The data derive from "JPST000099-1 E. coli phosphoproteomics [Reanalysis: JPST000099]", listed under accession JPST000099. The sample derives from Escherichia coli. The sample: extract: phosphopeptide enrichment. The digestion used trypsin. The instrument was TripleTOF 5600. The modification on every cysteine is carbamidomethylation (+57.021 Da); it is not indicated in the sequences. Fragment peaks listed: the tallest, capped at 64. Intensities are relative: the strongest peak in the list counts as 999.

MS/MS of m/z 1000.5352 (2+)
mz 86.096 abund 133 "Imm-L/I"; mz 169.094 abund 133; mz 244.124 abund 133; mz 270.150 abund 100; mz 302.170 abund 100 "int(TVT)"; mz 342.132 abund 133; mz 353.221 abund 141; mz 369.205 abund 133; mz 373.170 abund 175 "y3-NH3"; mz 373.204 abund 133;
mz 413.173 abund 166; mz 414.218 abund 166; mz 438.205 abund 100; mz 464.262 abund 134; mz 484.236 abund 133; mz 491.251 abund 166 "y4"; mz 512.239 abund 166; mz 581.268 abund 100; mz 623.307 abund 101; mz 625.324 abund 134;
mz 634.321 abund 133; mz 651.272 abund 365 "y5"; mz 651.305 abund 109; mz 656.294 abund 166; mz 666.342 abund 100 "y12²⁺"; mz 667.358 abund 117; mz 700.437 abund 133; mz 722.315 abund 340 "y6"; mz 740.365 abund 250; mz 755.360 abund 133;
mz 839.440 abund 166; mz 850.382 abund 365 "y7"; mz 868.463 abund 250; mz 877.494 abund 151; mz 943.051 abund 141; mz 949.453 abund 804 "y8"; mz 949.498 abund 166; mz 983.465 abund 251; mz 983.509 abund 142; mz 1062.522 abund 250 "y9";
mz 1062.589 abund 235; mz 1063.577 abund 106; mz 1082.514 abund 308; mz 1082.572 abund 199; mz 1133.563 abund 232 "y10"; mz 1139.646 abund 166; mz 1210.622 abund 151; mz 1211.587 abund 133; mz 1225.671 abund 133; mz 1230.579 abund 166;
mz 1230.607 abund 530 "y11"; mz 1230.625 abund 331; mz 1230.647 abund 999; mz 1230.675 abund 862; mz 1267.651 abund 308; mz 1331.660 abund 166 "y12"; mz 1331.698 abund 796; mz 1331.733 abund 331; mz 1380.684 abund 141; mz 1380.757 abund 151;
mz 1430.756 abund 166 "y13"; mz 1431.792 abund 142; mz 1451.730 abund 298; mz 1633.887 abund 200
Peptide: VQGIATVTPAIVQACTQDK
ID confidence: firm, 99%
Calculated mass: 1999.0408 Da
Precursor error: +7.5 ppm
Share of listed intensity explained: 27%
From protein: Acid stress chaperone HdeA (hdeA, P0AET0)
Location: 73-91
Peptide ends: one end was not made by the enzyme
Order not fixed by the main ion series: V1-T6, T16-K19